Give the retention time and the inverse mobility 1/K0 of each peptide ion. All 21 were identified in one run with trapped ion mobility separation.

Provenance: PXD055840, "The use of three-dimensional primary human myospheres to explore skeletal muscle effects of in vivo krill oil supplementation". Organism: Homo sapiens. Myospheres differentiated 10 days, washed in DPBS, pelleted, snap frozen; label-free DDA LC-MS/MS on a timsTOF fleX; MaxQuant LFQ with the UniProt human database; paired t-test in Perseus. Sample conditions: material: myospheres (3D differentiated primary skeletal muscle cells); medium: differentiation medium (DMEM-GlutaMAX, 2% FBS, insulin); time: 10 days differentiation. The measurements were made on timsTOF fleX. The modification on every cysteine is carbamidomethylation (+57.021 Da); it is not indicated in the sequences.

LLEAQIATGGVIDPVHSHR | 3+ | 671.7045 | 25.2 min | 0.883
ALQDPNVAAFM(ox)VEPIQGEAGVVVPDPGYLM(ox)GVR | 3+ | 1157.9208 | 39.3 min | 1.132
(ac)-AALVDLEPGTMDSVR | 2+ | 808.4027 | 33.4 min | 1.034
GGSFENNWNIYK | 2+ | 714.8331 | 27.3 min | 0.950
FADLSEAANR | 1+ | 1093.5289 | 17.6 min | 1.244
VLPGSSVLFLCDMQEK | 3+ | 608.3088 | 36.5 min | 0.901
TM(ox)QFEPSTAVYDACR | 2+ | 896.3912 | 23.1 min | 1.058
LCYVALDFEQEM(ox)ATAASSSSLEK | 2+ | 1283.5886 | 33.6 min | 1.262
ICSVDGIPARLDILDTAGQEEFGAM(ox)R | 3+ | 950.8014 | 35.6 min | 1.016
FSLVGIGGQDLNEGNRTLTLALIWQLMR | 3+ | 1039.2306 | 41.2 min | 1.077
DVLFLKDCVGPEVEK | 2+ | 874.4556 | 30.3 min | 1.100
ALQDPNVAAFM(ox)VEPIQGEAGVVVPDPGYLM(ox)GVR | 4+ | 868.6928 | 39.3 min | 1.072
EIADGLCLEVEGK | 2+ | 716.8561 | 28.5 min | 0.963
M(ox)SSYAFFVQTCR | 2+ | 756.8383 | 28.8 min | 0.982
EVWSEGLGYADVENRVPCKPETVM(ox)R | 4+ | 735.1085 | 26.9 min | 0.963
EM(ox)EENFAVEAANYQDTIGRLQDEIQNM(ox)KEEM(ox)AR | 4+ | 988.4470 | 35.0 min | 1.036
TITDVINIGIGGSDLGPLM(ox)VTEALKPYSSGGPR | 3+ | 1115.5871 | 41.2 min | 1.048
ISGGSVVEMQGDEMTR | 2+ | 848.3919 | 21.8 min | 1.024
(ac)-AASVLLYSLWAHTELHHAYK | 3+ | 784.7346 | 32.1 min | 0.971
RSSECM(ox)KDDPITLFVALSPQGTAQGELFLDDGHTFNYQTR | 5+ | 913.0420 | 38.6 min | 1.096
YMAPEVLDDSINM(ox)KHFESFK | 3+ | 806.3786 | 28.6 min | 0.958